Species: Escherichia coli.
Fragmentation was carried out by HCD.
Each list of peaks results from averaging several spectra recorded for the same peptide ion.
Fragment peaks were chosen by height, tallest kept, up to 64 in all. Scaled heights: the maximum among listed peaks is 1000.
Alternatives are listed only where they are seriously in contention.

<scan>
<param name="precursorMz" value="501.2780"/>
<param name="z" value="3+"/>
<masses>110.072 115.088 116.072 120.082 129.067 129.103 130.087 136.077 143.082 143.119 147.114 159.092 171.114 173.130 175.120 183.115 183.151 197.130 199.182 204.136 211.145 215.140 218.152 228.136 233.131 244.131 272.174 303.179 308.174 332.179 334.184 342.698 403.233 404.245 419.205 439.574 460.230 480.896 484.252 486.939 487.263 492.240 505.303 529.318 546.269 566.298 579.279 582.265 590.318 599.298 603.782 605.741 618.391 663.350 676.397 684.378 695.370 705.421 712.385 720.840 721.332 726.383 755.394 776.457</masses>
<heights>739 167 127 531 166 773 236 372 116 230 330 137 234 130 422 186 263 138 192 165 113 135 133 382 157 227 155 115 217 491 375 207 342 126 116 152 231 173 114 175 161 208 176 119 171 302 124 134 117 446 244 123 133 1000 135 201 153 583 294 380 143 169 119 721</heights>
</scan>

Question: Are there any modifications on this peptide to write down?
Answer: Modifications to report: none.

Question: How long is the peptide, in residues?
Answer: Residues: 14.

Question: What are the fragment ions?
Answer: y1 +K 147.114; y2 +A 218.152; y4 +EH 484.252; y6 +TV 684.378; y6++ 342.698; y7 +A 755.394; y9++ +FA 487.263; y12+++ +VMI 439.574; b5 529.318; b6 +F 676.397; y1-H2O 129.103; y1-NH3 130.087; y5-NH3 566.298; y6-NH3++ 334.184; internal AAT 244.131; internal IFAA 403.233; imm. H 110.072; imm. F 120.082

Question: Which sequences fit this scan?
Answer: KGVMIFAATVEHAK (prob. 99%)